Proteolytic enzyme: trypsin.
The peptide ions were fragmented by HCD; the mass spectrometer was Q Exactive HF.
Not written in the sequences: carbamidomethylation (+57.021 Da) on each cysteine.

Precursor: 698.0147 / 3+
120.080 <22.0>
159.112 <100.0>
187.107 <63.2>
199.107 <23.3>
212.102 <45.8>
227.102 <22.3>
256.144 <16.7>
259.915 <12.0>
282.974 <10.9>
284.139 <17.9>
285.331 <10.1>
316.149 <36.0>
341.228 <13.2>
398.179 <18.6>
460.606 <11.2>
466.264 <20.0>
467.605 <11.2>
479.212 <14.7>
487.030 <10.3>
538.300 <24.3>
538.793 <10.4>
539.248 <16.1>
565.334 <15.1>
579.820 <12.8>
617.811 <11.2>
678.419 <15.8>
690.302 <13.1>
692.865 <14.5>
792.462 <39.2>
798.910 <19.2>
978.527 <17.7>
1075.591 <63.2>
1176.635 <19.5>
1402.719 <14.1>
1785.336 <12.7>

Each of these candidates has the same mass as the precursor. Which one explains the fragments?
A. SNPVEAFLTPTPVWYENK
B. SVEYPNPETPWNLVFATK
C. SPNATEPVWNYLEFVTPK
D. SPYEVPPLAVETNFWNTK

B = SVEYPNPETPWNLVFATK.

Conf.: near certain
Fragment matches: {"159.112": "a2", "187.107": "b2", "1075.591": "y9", "212.102": "internal PN", "792.462": "y7", "316.149": "b3", "538.300": "y9^2", "199.107": "internal TP", "227.102": "internal PE", "120.080": "imm F", "466.264": "y4", "1176.635": "y10", "798.910": "y14-17^2", "398.179": "internal PWN", "284.139": "internal PW", "978.527": "y8", "256.144": "internal PW-28", "539.248": "internal PNPET", "678.419": "y6", "565.334": "y5", "479.212": "b4", "692.865": "y12-18^2", "1402.719": "y12", "690.302": "b6", "579.820": "y10-18^2"}